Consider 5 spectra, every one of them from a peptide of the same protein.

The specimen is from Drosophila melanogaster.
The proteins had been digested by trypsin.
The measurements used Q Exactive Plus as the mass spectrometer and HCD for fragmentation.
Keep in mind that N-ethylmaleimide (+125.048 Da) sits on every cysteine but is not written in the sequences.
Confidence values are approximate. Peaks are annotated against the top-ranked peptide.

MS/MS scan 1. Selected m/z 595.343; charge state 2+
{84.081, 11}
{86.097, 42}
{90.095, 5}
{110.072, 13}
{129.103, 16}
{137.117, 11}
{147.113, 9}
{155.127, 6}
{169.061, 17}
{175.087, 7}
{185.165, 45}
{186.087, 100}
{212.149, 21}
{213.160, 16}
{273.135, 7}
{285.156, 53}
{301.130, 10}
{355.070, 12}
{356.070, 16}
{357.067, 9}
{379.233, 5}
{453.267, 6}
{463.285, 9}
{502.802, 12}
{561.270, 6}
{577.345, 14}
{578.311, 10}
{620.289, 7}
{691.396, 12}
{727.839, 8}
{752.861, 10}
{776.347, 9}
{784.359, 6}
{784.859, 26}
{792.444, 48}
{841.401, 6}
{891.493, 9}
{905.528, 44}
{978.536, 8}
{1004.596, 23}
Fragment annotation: [(86.10, "immonium L/I"), (137.12, "y1-H2O"), (155.13, "y1"), (169.06, "b2-NH3"), (185.17, "internal VI-CO"), (186.09, "b2"), (212.15, "y2"), (213.16, "internal VI"), (285.16, "b3"), (453.27, "y8++"), (463.29, "y4"), (502.80, "y9++"), (578.31, "y5"), (691.40, "y6"), (792.44, "y7"), (905.53, "y8"), (978.54, "b9"), (1004.60, "y9")]
Potential peptides:
  GQVITIDK(+8)DGK(+8) [high, 99%]

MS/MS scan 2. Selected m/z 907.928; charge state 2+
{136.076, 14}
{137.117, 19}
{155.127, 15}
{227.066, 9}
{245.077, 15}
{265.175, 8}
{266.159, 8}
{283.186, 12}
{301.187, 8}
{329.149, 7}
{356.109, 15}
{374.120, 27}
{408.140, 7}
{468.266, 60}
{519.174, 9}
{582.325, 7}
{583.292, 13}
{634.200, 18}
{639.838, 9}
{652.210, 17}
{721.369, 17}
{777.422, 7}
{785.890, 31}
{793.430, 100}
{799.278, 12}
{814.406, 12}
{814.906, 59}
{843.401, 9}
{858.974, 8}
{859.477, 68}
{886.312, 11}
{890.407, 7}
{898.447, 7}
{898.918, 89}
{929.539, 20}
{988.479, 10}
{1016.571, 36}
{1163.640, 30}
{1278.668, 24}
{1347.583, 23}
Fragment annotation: [(136.08, "immonium Y"), (137.12, "y1-H2O"), (155.13, "y1"), (227.07, "b2-H2O"), (245.08, "b2"), (265.18, "y2-H2O"), (266.16, "y2-NH3"), (283.19, "y2"), (356.11, "b3-H2O"), (374.12, "b3"), (408.14, "internal DEY"), (468.27, "y4"), (519.17, "b4-H2O"), (582.33, "y10++"), (583.29, "y5"), (634.20, "b5-H2O"), (639.84, "y11++"), (652.21, "b5"), (721.37, "y12++"), (785.89, "y13++"), (793.43, "y7"), (799.28, "b6"), (843.40, "y14++"), (886.31, "b7"), (898.92, "p-H2O++"), (929.54, "y8"), (1016.57, "y9"), (1163.64, "y10"), (1278.67, "y11"), (1347.58, "b11")]
Potential peptides:
  EDEYDFSK(+8)PLDGQQK(+8) [high, 99%]

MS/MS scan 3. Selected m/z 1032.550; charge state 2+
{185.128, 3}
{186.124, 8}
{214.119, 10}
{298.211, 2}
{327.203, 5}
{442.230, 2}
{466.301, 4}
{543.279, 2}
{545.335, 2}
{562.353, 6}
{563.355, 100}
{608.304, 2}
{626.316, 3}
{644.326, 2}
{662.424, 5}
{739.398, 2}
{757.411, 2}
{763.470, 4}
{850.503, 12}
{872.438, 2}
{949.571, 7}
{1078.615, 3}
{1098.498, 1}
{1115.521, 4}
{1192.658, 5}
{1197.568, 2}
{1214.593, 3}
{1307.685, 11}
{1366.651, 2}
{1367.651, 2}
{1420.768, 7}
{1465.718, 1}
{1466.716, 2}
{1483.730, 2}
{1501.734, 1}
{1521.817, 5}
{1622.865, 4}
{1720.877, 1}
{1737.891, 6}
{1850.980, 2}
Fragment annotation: [(185.13, "y1"), (186.12, "a2"), (214.12, "b2"), (298.21, "y2"), (327.20, "b3"), (442.23, "b4"), (466.30, "y4"), (543.28, "b5"), (563.36, "y5"), (626.32, "b6-H2O"), (644.33, "b6"), (662.42, "y6"), (739.40, "b7-H2O"), (757.41, "b7"), (763.47, "y7"), (850.50, "y8"), (872.44, "b8"), (949.57, "y9"), (1078.62, "y10"), (1098.50, "b10-NH3"), (1115.52, "b10"), (1192.66, "y11"), (1197.57, "b11-NH3"), (1214.59, "b11"), (1307.69, "y12"), (1420.77, "y13"), (1483.73, "b14-H2O"), (1501.73, "b14"), (1521.82, "y14"), (1622.87, "y15"), (1720.88, "y16-NH3"), (1737.89, "y16"), (1850.98, "y17")]
Potential peptides:
  NVIDTTLDNEVSTVPPAIR(+10) [high, 99%]

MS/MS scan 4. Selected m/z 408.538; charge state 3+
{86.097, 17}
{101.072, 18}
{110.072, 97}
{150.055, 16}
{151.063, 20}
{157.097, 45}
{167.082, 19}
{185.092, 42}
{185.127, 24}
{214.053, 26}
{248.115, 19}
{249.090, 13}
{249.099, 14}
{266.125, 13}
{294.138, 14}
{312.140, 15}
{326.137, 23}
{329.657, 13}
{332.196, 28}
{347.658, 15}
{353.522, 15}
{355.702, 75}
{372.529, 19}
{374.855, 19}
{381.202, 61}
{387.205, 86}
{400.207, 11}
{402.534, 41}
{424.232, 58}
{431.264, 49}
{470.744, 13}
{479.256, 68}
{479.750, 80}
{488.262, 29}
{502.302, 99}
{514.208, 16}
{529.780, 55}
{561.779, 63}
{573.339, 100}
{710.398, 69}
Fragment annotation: [(101.07, "immonium Q"), (110.07, "immonium H"), (185.09, "b2-CH4SO"), (185.13, "y1"), (249.09, "b2"), (266.13, "internal QH"), (326.14, "b5++"), (332.20, "y2"), (355.70, "y6++"), (374.86, "y9+++"), (387.21, "p-CH4SO+++"), (402.53, "p-H2O+++"), (424.23, "y7++"), (431.26, "y3"), (479.75, "y8-NH3++"), (488.26, "y8++"), (502.30, "y4"), (514.21, "b4"), (529.78, "y9-CH4SO++"), (561.78, "y9++"), (573.34, "y5"), (710.40, "y6")]
Potential peptides:
  TM(ox)QHHAAVFR(+10) [high, 99%]

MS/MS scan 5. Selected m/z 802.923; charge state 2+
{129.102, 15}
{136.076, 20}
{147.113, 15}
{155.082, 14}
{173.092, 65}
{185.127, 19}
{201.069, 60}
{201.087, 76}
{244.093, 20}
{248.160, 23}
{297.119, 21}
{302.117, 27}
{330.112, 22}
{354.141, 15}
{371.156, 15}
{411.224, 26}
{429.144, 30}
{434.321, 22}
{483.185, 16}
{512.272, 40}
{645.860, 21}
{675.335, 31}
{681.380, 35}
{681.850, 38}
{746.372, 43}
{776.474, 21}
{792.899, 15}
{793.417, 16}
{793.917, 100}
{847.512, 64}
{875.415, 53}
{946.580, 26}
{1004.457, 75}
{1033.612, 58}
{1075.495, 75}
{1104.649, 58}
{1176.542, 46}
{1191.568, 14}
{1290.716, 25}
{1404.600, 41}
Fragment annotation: [(185.13, "y1"), (244.09, "b2"), (297.12, "b3-H2O"), (354.14, "b4-H2O"), (434.32, "y3"), (483.19, "b5-H2O"), (645.86, "y12++"), (681.38, "y13++"), (776.47, "y6"), (793.92, "p-H2O++"), (847.51, "y7"), (946.58, "y8"), (1033.61, "y9"), (1104.65, "y10"), (1290.72, "y12")]
Potential peptides:
  ENAGEASVANLDK(+8)LR(+10) [high, 99%]

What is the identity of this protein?
Succinate dehydrogenase [ubiquinone] flavoprotein subunit, mitochondrial (SdhA, Q94523).

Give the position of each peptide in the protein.
GQVITIDKDGK (416-426), ENAGEASVANLDKLR (484-498), TMQHHAAVFR (516-525), EDEYDFSKPLDGQQK (599-613), NVIDTTLDNEVSTVPPAIR (641-659).

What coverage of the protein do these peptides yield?
Of the 661 residues in the protein, the peptides cover 70, or 11%.